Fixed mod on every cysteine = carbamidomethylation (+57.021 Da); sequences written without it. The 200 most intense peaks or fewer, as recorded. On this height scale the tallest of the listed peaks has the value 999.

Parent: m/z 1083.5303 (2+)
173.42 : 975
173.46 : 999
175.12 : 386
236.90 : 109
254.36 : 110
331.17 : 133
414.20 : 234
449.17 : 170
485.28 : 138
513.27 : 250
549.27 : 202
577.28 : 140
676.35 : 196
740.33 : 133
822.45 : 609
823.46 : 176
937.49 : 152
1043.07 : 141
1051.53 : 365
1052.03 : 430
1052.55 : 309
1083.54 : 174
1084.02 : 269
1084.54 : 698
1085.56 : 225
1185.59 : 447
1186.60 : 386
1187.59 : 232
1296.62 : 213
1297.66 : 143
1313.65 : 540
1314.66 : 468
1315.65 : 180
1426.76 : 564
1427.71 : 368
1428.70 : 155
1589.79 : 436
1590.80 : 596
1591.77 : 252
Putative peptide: KSDM[Oxidation]VYLQTFDYNELKR
Assignment confidence: 99%
Other possibilities: -
Mods: oxidation on M4
Matched intensity: 49%
Cleavages seen: 8 of 16
Source protein: glycerophosphodiester phosphodiesterase (glpQ, D5REY0)
Residues: 195-211
Protein's organism: Fusobacterium nucleatum
Neutral mass: 2165.046 Da
Order taken from the database: K1-D3, M4-V5, T9-F10, Y12-K16
Matched peaks: y1 (175.12); b3 (331.17); SDM[Oxidation]V internal (449.17); b5-CH4SO (513.27); a5 (549.27); b5 (577.28); b6 (740.33); y6 (822.45); y7 (937.49); p 2+ (1083.54); y9 (1185.59); y9 iso1 (1186.60); y10-NH3 (1296.62); y10 (1313.65); y10 iso1 (1314.66); y10 iso2 (1315.65); y11 (1426.76); y12 (1589.79); y12 iso1 (1590.80)

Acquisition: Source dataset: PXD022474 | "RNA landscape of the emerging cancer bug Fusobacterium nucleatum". The sample was taken from Fusobacterium nucleatum subsp. nucleatum ATCC 23726. The sample: strain: ATCC 23726. Peptides were generated by digestion with trypsin. Spectra were recorded on Orbitrap Fusion using HCD fragmentation.